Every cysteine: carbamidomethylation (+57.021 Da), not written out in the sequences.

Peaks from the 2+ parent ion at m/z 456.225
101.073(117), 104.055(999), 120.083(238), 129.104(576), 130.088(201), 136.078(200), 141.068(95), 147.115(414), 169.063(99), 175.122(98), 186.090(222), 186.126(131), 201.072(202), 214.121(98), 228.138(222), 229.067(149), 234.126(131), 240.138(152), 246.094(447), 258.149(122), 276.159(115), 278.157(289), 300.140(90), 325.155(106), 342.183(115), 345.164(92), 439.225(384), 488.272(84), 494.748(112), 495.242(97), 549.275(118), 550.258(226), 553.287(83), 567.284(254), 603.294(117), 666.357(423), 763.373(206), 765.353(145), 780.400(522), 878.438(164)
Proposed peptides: {"MNVQYEK": 0.99}
Modifications: none | Backbone bonds with an ion: 6 of 6 | Protein match: Peptide chain release factor 3 (prfC, A0AAW8RD21) | Taxon: Carnobacterium divergens | Precursor neutral mass: 910.435 Da
Marked peaks: imm. Q = 101.073, imm. M = 104.055, y1-H2O = 129.104, y1-NH3 = 130.088, imm. Y = 136.078, y1 = 147.115, int NV-CO = 186.126, int NV = 214.121, int VQ = 228.138, b2-NH3 = 229.067, b2 = 246.094, y2-H2O = 258.149, y2 = 276.159, int NVQ = 342.183, b3 = 345.164, y3 = 439.225, y4-H2O = 549.275, y4-NH3 = 550.258, y4 = 567.284, y5 = 666.357, y6-NH3 = 763.373, y6 = 780.400

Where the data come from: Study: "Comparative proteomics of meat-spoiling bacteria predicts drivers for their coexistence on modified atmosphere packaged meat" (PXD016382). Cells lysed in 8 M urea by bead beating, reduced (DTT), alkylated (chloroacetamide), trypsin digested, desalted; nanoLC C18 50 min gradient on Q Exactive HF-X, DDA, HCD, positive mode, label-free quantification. Recorded for this sample: material: bacterial cells; medium: meat simulation medium; time: exponential growth phase. The proteins were cleaved with trypsin. Instrument and fragmentation method: Q Exactive HF-X, HCD.